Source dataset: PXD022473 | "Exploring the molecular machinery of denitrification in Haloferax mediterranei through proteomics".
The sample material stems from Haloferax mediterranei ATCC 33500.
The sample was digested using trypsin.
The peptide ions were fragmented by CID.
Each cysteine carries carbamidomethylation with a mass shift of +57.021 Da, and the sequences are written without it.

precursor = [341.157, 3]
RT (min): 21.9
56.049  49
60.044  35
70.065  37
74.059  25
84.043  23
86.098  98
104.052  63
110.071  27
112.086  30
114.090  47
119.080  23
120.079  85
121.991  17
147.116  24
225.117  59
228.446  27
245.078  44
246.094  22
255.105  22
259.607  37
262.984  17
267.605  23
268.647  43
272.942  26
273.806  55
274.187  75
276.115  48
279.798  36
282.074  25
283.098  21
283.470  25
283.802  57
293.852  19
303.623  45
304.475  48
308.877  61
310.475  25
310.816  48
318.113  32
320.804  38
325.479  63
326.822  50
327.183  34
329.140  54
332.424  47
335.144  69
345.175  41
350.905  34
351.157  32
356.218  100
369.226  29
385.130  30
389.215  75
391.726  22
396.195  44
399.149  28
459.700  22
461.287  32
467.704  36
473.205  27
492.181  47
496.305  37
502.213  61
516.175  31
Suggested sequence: SCHTFDVR
Estimated probability: 90%
Modifications: only the fixed ones
Intensity explained: 16%
Backbone bonds with an ion: 4 of 7
Source protein: Hydrolase (mhpC, I3R833)
Protein's organism: Haloferax mediterranei
Order taken from the database: S1-H3, V7-R8
Fragment annotation:
56.049  49 (?)
60.044  35 (a1+)
70.065  37 (?)
74.059  25 (imm T)
84.043  23 (?)
86.098  98 (?)
104.052  63 (?)
110.071  27 (imm H)
112.086  30 (imm R-NH3)
114.090  47 (?)
119.080  23 (?)
120.079  85 (imm F)
121.991  17 (?)
147.116  24 (?)
225.117  59 (?)
228.446  27 (?)
245.078  44 (?)
246.094  22 (?)
255.105  22 (?)
259.607  37 (?)
262.984  17 (?)
267.605  23 (?)
268.647  43 (y4++)
272.942  26 (?)
273.806  55 (?)
274.187  75 (y2+)
276.115  48 (?)
279.798  36 (?)
282.074  25 (?)
283.098  21 (?)
283.470  25 (?)
283.802  57 (?)
293.852  19 (?)
303.623  45 (?)
304.475  48 (?)
308.877  61 (?)
310.475  25 (?)
310.816  48 (?)
318.113  32 (?)
320.804  38 (?)
325.479  63 (?)
326.822  50 (?)
327.183  34 (?)
329.140  54 (?)
332.424  47 (?)
335.144  69 (?)
345.175  41 (?)
350.905  34 (?)
351.157  32 (?)
356.218  100 (?)
369.226  29 (?)
385.130  30 (b3+)
389.215  75 (y3+)
391.726  22 (?)
396.195  44 (?)
399.149  28 (?)
459.700  22 (?)
461.287  32 (?)
467.704  36 (?)
473.205  27 (?)
492.181  47 (?)
496.305  37 (?)
502.213  61 (?)
516.175  31 (?)